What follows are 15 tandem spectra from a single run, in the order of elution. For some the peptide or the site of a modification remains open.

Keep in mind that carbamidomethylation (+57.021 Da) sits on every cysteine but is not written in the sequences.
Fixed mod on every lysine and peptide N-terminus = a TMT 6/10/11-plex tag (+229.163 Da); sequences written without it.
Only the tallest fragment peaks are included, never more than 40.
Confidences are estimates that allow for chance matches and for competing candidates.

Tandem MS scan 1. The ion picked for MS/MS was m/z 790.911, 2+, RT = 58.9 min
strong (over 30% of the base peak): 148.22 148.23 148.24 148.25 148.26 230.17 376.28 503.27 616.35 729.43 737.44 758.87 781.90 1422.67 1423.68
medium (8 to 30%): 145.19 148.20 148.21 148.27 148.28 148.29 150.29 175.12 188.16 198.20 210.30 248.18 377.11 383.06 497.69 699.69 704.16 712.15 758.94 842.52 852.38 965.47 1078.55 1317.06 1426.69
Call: SGELILTSECSR (prob. 90%)
Cleavages seen: 5 of 11 | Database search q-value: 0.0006 | Protein's organism: Felis catus
Assigned peaks: y(1) = 175.12, tag ion = 230.17, int. SEC = 377.11, b(3) = 503.27, b(4) = 616.35, b(5) = 729.43, p-H2O(2+) = 781.90, b(6) = 842.52, y(7) = 852.38, y(8) = 965.47, y(9) = 1078.55

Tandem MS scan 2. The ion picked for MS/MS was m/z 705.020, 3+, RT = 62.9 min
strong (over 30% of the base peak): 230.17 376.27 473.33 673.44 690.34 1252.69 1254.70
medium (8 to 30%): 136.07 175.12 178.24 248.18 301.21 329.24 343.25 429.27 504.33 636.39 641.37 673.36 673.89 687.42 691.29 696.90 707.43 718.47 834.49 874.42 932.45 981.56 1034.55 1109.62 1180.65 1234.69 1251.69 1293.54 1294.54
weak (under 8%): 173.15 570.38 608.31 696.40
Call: VCSNPSGCSDIAYPK (prob. 99%)
Cleavages seen: 8 of 14 | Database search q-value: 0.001 | Protein's organism: Felis catus
Assigned peaks: imm. Y = 136.07, tag ion = 230.17, b(1) = 329.24, y(1) = 376.27, y(2) = 473.33, y(3) = 636.39, b(4) = 690.34, y(4) = 707.43, b(6) = 874.42, b(10) = 1293.54, b(10)+i = 1294.54

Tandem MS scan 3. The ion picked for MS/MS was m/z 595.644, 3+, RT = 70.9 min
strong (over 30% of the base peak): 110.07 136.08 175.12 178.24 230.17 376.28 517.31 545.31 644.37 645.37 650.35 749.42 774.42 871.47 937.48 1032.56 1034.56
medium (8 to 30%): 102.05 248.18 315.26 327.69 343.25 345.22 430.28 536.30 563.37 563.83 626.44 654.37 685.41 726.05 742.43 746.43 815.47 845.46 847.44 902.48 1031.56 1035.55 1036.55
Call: NLLDGEMEHSAALR (prob. 98%)
Cleavages seen: 6 of 13 | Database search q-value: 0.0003 | Protein's organism: Felis catus
Assigned peaks: imm. E = 102.05, imm. H = 110.07, y(1) = 175.12, tag ion = 230.17, y(6)(2+) = 327.69, y(5) = 517.31, y(6) = 654.37, b(4) = 685.41, b(5) = 742.43, b(6) = 871.47

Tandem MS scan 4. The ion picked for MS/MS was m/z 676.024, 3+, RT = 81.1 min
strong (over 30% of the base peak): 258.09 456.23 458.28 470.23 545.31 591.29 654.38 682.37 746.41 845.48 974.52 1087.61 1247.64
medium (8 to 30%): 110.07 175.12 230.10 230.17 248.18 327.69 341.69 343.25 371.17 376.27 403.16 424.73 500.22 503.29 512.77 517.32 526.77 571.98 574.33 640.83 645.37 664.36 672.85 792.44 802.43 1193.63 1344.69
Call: LDSHPCLEVTAASLQR (prob. 99%)
Cleavages seen: 13 of 15 | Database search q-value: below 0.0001 | Protein's organism: Felis catus
Assigned peaks: imm. H = 110.07, y(1) = 175.12, int. PC-CO = 230.10, tag ion = 230.17, int. PC = 258.09, b(4)(2+) = 341.69, b(1) = 343.25, int. PCL = 371.17, int. CLE = 403.16, b(2) = 458.28, b(6)(2+) = 470.23, int. PCLE = 500.22, y(4) = 503.29, a(3) = 517.32, b(7)(2+) = 526.77, b(3) = 545.31, y(5) = 574.33, b(8)(2+) = 591.29, b(9)(2+) = 640.83, y(6) = 645.37, a(4) = 654.38, b(4)-H2O = 664.36, y(12)(2+) = 672.85, b(4) = 682.37, y(7) = 746.41, y(8) = 845.48, y(9) = 974.52, y(10) = 1087.61, y(11) = 1247.64, y(12) = 1344.69

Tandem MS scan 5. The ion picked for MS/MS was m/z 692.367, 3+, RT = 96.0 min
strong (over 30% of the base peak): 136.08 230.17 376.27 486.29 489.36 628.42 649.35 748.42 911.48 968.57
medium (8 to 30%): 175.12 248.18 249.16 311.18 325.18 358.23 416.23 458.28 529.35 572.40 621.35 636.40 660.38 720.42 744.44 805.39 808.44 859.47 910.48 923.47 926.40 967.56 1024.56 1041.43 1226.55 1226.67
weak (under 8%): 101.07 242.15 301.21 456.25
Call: QQYVYLQDGDM(ox)IK (prob. 99%)
Cleavages seen: 11 of 12 | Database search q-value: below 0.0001 | Protein's organism: Felis catus
Assigned peaks: imm. Q = 101.07, imm. Y = 136.08, tag ion = 230.17, int. LQ = 242.15, b(1) = 358.23, y(1) = 376.27, b(2) = 486.29, y(2) = 489.36, y(3)-CH4SO = 572.40, y(3) = 636.40, b(3) = 649.35, a(4) = 720.42, y(5)-CH4SO = 744.44, b(4) = 748.42, y(5) = 808.44, y(6)-CH4SO = 859.47, b(5) = 911.48, y(6) = 923.47, b(6) = 1024.56

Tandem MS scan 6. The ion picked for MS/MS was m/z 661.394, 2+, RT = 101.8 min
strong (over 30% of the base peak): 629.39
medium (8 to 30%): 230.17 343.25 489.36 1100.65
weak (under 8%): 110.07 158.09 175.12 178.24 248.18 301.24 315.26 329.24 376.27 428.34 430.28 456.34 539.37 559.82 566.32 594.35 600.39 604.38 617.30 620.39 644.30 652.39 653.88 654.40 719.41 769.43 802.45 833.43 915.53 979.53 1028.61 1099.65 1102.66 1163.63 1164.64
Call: LLM(ox)DDLK (prob. 99%)
Cleavages seen: 6 of 6 | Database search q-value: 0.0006 | Protein's organism: Felis catus
Assigned peaks: tag ion = 230.17, a(1) = 315.26, b(1) = 343.25, y(1) = 376.27, a(2) = 428.34, b(2) = 456.34, y(2) = 489.36, b(3)-CH4SO = 539.37, y(3) = 604.38, p-CH4SO(2+) = 629.39, p-H2O(2+) = 652.39, b(4)-CH4SO = 654.40, y(4) = 719.41, b(5)-CH4SO = 769.43, y(5)-CH4SO = 802.45, b(5) = 833.43, y(6)-CH4SO = 915.53, y(6) = 979.53

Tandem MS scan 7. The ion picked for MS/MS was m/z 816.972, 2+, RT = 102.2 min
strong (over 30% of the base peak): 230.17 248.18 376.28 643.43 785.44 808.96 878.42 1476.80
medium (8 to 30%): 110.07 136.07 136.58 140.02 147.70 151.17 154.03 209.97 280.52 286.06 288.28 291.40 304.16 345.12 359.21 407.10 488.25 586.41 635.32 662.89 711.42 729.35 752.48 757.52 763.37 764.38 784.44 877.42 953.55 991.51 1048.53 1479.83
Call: EEFQNLGPIK (prob. 99%)
Cleavages seen: 8 of 9 | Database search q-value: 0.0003 | Protein's organism: Felis catus
Assigned peaks: tag ion = 230.17, b(1) = 359.21, y(1) = 376.28, b(2) = 488.25, y(3) = 586.41, b(3) = 635.32, y(4) = 643.43, b(4) = 763.37, b(5) = 877.42

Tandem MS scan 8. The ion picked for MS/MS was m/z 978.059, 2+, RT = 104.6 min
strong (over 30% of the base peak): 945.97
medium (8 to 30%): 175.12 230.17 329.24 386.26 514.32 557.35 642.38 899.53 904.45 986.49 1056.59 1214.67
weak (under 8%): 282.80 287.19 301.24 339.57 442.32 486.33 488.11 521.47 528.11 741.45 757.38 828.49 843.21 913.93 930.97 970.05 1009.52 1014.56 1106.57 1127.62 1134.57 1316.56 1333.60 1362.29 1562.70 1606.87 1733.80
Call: GVQQVTVDAPVSSVALR (prob. 99%)
Cleavages seen: 9 of 16 | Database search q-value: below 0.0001 | Protein's organism: Felis catus
Assigned peaks: y(1) = 175.12, tag ion = 230.17, b(1) = 287.19, b(2) = 386.26, a(3) = 486.33, b(3) = 514.32, b(4) = 642.38, b(5) = 741.45, y(8) = 828.49, y(9) = 899.53, y(10) = 1014.56, b(8) = 1056.59, b(9) = 1127.62, y(12) = 1214.67

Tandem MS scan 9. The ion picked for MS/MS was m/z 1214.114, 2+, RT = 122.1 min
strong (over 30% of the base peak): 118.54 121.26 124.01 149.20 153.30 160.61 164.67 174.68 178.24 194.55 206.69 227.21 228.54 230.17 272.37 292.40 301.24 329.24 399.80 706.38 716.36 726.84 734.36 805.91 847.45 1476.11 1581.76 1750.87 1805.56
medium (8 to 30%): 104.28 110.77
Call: VCGTSLPNSQLSSGEVMYLR (prob. 60%) or another sequence or form (prob. 40%)
Assigned peaks: tag ion = 230.17, a(1) = 301.24, b(1) = 329.24, a(5) = 706.38, b(5)-H2O = 716.36, b(5) = 734.36, b(6) = 847.45

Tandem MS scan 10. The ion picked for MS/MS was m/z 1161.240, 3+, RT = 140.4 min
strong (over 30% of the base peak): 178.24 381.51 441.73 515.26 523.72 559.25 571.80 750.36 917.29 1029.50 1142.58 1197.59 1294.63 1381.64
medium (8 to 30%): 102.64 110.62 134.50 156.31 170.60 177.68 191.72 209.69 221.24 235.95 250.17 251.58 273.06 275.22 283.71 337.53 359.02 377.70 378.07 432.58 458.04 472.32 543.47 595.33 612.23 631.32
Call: DPQTTQELLTTLQDASESPGENCQHLLAR (prob. 60%) or another sequence or form (prob. 40%)
Assigned peaks: y(4) = 472.32, b(7) = 1029.50, b(8) = 1142.58, y(10) = 1197.59, y(11) = 1294.63, y(12) = 1381.64

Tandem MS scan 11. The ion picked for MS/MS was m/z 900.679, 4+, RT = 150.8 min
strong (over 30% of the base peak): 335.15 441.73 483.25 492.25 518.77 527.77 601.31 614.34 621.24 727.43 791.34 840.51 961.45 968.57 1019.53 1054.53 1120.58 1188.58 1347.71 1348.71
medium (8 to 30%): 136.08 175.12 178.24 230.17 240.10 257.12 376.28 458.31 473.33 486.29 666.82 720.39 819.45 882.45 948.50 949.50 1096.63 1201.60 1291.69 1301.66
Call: GHTELDTAFMYSDGQSESILGGLGLGLGGGDCR (prob. 90%)
Cleavages seen: 12 of 32 | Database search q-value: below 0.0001
Assigned peaks: imm. Y = 136.08, y(1) = 175.12, tag ion = 230.17, y(2) = 335.15, b(6)(2+) = 441.73, b(7)-H2O(2+) = 483.25, b(7)(2+) = 492.25, b(8)-H2O(2+) = 518.77, b(8)(2+) = 527.77, b(9)(2+) = 601.31, y(6) = 621.24, b(10)(2+) = 666.82, y(8) = 791.34, b(6) = 882.45, y(10) = 961.45, b(8) = 1054.53, y(13) = 1188.58, b(9) = 1201.60, y(14) = 1301.66

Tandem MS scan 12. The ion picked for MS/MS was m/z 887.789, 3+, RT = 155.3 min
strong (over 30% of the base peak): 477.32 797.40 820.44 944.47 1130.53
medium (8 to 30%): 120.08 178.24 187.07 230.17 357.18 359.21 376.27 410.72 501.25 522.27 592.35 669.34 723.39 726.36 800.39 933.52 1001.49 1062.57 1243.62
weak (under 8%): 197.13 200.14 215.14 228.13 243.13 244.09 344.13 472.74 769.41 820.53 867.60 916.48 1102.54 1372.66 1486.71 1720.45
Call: EYFGAFGEIENIELPMDTK (prob. 99%)
Cleavages seen: 17 of 18 | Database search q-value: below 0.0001 | Protein's organism: Felis catus
Assigned peaks: imm. F = 120.08, int. GE = 187.07, int. NI-CO = 200.14, int. EI-CO = 215.14, int. NI = 228.13, tag ion = 230.17, int. EI = 243.13, int. EN = 244.09, int. PMD = 344.13, int. IEN = 357.18, b(1) = 359.21, y(1) = 376.27, y(5)(2+) = 410.72, y(2) = 477.32, b(2) = 522.27, y(3) = 592.35, b(3) = 669.34, y(4) = 723.39, b(4) = 726.36, a(5) = 769.41, b(5) = 797.40, y(5) = 820.44, a(6) = 916.48, y(6) = 933.52, b(6) = 944.47, b(7) = 1001.49, y(7) = 1062.57, a(8) = 1102.54, b(8) = 1130.53, b(9) = 1243.62, b(10) = 1372.66

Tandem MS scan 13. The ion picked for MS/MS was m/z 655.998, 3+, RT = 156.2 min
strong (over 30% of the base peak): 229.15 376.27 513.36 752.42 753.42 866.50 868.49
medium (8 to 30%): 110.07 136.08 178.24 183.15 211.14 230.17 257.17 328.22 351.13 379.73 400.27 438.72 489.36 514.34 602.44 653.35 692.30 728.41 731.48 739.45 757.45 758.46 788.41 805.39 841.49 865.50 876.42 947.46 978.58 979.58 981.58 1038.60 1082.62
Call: NMCGLAACASYPIPLV (prob. 90%)
Cleavages seen: 5 of 15 | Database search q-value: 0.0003
Assigned peaks: imm. Y = 136.08, tag ion = 230.17, y(3) = 328.22, b(4) = 692.30, b(5) = 805.39, b(6) = 876.42, b(7) = 947.46
Likely interfering peptide: FFEVILIDPFHK, charge 3, m/z 655.05; its peaks: y(1) = 376.27, b(3) = 653.35, b(4) = 752.42, y(4) = 757.45, b(5) = 865.50, b(6) = 978.58

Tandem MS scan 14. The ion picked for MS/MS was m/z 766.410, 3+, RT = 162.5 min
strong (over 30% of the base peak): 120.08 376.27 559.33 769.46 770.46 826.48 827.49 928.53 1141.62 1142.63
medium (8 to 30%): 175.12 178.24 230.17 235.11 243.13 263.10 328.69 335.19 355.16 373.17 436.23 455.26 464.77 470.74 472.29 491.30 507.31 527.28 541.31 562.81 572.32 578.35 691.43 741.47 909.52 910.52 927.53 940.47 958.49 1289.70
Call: DLNPMASIMMTTALAMK (prob. 90%)
Cleavages seen: 6 of 16 | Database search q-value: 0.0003
Assigned peaks: tag ion = 230.17, y(1) = 376.27, y(2) = 507.31, b(3) = 572.32, y(3) = 578.35, y(4) = 691.43, b(7)-H2O = 940.47, b(7) = 958.49

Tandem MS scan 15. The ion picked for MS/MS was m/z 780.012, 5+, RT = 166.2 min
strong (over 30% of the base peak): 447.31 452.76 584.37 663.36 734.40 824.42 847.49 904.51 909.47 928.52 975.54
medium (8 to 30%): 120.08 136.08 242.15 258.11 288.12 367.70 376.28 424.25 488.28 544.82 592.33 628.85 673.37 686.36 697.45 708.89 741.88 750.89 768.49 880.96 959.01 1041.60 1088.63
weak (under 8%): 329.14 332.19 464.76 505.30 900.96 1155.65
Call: FQSAAIGALQEASEAYLVGLFEDTNLCAIHAK (prob. 99%)
Cleavages seen: 23 of 31 | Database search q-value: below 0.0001
Assigned peaks: imm. F = 120.08, imm. Y = 136.08, int. LQ = 242.15, int. QE = 258.11, int. EAS = 288.12, int. QEA = 329.14, y(1) = 376.28, y(2) = 447.31, y(6)(2+) = 464.76, b(2) = 505.30, y(3) = 584.37, b(3) = 592.33, y(9)(2+) = 628.85, b(4) = 663.36, y(10)(2+) = 686.36, y(4) = 697.45, b(5) = 734.40, y(11)-H2O(2+) = 741.88, y(11)(2+) = 750.89, y(5) = 768.49, y(12)(2+) = 824.42, b(6) = 847.49, y(13)(2+) = 880.96, y(14)-NH3(2+) = 900.96, b(7) = 904.51, y(14)(2+) = 909.47, y(6) = 928.52, y(15)(2+) = 959.01, b(8) = 975.54, y(7) = 1041.60, b(9) = 1088.63, y(8) = 1155.65

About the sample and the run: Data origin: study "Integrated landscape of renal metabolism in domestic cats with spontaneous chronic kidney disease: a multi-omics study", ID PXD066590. Sample organism: Felis catus. Recorded for this sample: material: kidney cortex. Digestion protease: trypsin. MS instrument: Orbitrap Fusion Lumos.